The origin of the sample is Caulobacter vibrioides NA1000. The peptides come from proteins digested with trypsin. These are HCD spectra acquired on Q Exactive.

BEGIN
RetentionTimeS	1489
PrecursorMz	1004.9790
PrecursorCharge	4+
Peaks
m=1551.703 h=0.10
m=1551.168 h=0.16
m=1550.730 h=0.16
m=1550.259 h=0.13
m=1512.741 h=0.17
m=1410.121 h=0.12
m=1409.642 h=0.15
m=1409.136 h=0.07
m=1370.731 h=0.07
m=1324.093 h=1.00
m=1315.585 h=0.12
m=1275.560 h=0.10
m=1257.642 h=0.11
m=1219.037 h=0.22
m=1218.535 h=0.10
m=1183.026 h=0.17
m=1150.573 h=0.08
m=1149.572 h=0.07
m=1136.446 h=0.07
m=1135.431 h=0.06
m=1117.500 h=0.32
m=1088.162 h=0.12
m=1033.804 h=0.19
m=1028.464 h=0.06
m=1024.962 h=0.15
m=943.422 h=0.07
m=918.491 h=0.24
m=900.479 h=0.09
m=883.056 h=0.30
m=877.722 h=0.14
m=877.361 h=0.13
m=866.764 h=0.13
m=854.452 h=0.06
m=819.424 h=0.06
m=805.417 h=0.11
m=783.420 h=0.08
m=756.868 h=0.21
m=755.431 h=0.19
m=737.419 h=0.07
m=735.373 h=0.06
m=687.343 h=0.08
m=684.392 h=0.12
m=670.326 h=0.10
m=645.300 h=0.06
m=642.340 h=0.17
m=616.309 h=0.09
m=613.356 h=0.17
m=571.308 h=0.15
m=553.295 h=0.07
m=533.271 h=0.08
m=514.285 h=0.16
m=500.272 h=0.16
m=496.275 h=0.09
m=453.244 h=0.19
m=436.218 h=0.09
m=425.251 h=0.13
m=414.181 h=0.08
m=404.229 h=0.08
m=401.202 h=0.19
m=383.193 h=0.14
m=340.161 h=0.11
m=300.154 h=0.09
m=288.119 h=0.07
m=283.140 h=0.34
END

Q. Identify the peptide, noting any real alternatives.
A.
1) IADTLVAAYPNAGLPNAMGQYDEEPHETGHALHEWAK [high]

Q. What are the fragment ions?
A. {"404.229": "y3", "533.271": "y4", "670.326": "y5", "783.420": "y6", "854.452": "y7", "1149.572": "y10", "1512.741": "y13", "756.868": "y13(2+)", "943.422": "y16(2+)", "1024.962": "y17(2+)", "1117.500": "y19(2+)", "1183.026": "y20(2+)", "1218.535": "y21(2+)", "1275.560": "y22(2+)", "1324.093": "y23(2+)", "883.056": "y23(3+)", "1409.136": "y25(2+)", "1033.804": "y28(3+)", "1088.162": "y29(3+)", "300.154": "b3", "401.202": "b4", "514.285": "b5", "613.356": "b6", "684.392": "b7", "755.431": "b8", "918.491": "b9", "1257.642": "b13", "1370.731": "b14", "1315.585": "y23-NH3(2+)", "383.193": "b4-H2O", "496.275": "b5-H2O", "737.419": "b8-H2O", "900.479": "b9-H2O", "283.140": "internal-PNA", "288.119": "internal-ADT", "340.161": "internal-PNAG", "414.181": "internal-PNAM", "453.244": "internal-PNAGL", "1150.573": "y10 iso1", "1219.037": "y21(2+) iso1", "1409.642": "y25(2+) iso1"}

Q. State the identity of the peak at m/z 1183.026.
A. Peak m/z 1183.026 -> y20(2+): the last 20 residues (MGQYDEEPHETGHALHEWAK), charge 2+.

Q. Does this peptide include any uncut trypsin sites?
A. Missed cleavages: none.